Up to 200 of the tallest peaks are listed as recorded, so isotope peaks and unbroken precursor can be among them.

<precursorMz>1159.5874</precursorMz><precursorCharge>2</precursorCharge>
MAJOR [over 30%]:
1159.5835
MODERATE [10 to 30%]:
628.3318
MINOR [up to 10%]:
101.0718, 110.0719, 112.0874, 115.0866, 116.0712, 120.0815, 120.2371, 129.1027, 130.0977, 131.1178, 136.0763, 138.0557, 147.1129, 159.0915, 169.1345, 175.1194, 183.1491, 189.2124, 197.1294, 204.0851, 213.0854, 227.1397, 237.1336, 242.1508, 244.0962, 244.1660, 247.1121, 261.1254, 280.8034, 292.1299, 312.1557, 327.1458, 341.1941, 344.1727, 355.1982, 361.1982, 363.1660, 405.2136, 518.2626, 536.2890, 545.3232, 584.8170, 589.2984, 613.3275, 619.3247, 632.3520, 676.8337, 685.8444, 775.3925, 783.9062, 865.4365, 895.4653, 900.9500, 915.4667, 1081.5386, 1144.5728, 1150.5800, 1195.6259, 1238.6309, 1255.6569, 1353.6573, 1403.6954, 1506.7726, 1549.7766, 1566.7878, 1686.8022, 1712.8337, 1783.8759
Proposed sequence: [+42.0106]-ALQYAYPVDSPRPGESAIWR
Confidence in the match: high, 99%
Other possibilities: none
Modified residues: acetylation on the N-terminus | Monoisotopic mass: 2317.1491 Da | Bonds covered: 13 of 19 | Measured neutral mass: 2317.160 Da | Order not fixed by the main ion series: A1-L2, P7-V8, P11-R12, P13-E15, A17-I18
Annotation: imm(Q) at 101.0718 | imm(R-NH3) at 112.0874 | imm(Y) at 136.0763 | imm(W) at 159.0915 | int PV-CO at 169.1345 | y1 at 175.1194 | int PV at 197.1294 | b2 at 227.1397 | int LQ at 242.1508 | int YP at 261.1254 | int QY at 292.1299 | int PVD at 312.1557 | int SPR at 341.1941 | y2-NH3 at 344.1727 | b3 at 355.1982 | y2 at 361.1982 | int QYA at 363.1660 | int LQY at 405.2136 | b4 at 518.2626 | y4 at 545.3232 | y10^2 at 584.8170 | b5 at 589.2984 | y11-H2O^2 at 619.3247 | y11^2 at 628.3318 | y5 at 632.3520 | y12-H2O^2 at 676.8337 | y12^2 at 685.8444 | y14-NH3^2 at 775.3925 | y14^2 at 783.9062 | y15^2 at 865.4365 | y16^2 at 900.9500 | y8 at 915.4667 | p-H2O^2 at 1150.5800 | p^2 at 1159.5835 | y11-NH3 at 1238.6309 | y11 at 1255.6569 | y12-NH3 at 1353.6573 | b12 at 1403.6954 | y14-NH3 at 1549.7766 | b15 at 1686.8022 | y15-NH3 at 1712.8337 | y16-NH3 at 1783.8759

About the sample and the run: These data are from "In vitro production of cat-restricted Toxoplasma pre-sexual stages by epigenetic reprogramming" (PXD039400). The study's record names Homo sapiens and Toxoplasma gondii RH. Conditions of this sample: strain: RH AP2XII-1 mAID / AP2XI-2 mAID; material: infected human foreskin fibroblast cells; genotype: AP2XII-1 and AP2XI-2 conditional double knockdown (auxin-inducible degron); treatment: indole-3-acetic acid (AP2 depletion); time: 48 h; medium: DMEM with 10% fetal bovine serum. Protease used: trypsin. The instrument was Q Exactive HF.